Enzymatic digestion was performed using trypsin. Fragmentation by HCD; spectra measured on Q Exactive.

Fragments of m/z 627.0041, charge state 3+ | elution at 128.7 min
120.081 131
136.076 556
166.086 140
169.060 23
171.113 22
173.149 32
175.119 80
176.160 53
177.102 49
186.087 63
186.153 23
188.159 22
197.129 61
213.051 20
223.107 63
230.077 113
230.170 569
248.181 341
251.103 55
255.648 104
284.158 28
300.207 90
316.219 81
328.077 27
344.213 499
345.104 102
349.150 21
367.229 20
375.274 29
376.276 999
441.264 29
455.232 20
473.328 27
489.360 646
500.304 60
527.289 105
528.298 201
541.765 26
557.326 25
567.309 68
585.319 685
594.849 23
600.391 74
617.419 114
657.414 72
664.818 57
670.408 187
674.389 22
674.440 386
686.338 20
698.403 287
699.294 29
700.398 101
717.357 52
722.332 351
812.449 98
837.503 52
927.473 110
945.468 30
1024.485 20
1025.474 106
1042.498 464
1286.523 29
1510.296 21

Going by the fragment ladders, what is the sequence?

The neutral mass of the precursor (m/z 627.0041, 3+) is 1877.990 Da.

y fragments, read from the C-terminus, starting with one water and one proton (19.018):
y1 376.276: +357.258 = K(+229.16)
y2 489.360: +113.084 = L/I
y3 617.419: +128.059 = Q
y4 674.440: +57.021 = G
y5 837.503: +163.063 = Y
From the last y ion to the whole peptide (MH+): 1041.49 = a stretch that the mass alone does not identify

b ions in order from the N-terminus, measured from a proton (1.007):
b1 344.213: +343.206 = N with the terminal +229.16
b2 441.264: +97.051 = P
b3 528.298: +87.034 = S
b4 585.319: +57.021 = G
b5 698.403: +113.084 = L/I
b6 812.449: +114.046 = N
b7 927.473: +115.024 = D
b8 1042.498: +115.025 = D

The match is the peptide [+229.1629]-NPSGINDDYGQLK[+229.1629]. Its calculated mass is 1877.989 Da. Telling L from I takes more than these masses.

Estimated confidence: almost certain
Fragment matches: imm(Y) at 136.08, int. GI at 171.11, int. GQ at 186.09, int. ND at 230.08, tag ion at 230.17, a1 at 316.22, b1 at 344.21, int. NDD at 345.10, int. YGQ at 349.15, y1 at 376.28, b2 at 441.26, y2 at 489.36, a3 at 500.30, b3 at 528.30, a4 at 557.33, b4-H2O at 567.31, b4 at 585.32, y3-NH3 at 600.39, y3 at 617.42, y4-NH3 at 657.41, a5 at 670.41, y4 at 674.44, b5 at 698.40, b6 at 812.45, y5 at 837.50, b7 at 927.47, b8-H2O at 1024.49, b8-NH3 at 1025.47, b8 at 1042.50